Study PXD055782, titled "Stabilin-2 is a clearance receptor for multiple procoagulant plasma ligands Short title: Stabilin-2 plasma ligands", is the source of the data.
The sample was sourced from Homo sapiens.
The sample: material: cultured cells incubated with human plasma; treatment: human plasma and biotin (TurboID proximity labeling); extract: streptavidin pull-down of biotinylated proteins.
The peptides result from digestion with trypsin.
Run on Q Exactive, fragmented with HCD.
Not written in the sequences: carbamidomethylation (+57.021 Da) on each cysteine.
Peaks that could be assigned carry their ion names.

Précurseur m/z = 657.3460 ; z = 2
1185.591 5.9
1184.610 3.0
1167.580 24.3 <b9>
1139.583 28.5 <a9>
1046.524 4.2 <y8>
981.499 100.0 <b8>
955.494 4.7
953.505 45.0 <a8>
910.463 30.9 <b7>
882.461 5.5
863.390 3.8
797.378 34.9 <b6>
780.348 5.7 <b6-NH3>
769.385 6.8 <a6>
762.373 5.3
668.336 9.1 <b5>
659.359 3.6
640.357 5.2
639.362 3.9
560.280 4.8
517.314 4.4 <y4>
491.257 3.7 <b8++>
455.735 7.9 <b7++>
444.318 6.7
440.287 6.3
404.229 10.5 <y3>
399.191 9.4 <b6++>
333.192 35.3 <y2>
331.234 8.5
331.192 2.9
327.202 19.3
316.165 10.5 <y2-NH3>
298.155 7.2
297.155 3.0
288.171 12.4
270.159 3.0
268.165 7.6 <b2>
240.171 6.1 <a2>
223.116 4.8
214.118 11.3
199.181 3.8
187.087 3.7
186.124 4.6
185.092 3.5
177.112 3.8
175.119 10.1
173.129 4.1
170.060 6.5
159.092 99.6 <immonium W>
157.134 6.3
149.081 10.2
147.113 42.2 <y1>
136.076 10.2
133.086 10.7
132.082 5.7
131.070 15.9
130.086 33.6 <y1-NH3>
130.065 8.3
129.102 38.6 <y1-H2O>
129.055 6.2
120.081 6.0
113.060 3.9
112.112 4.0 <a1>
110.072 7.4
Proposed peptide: [+26.0157]-IQERDELAWK
Reliability: 0.85
PTMs: an acetaldehyde adduct on the N-terminus
Calculated monoisotopic mass: 1312.6776 Da
Mass error: -0.1 ppm
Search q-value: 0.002
Protein: Alpha-2-macroglobulin receptor-associated protein (LRPAP1, P30533)
Location: 85-94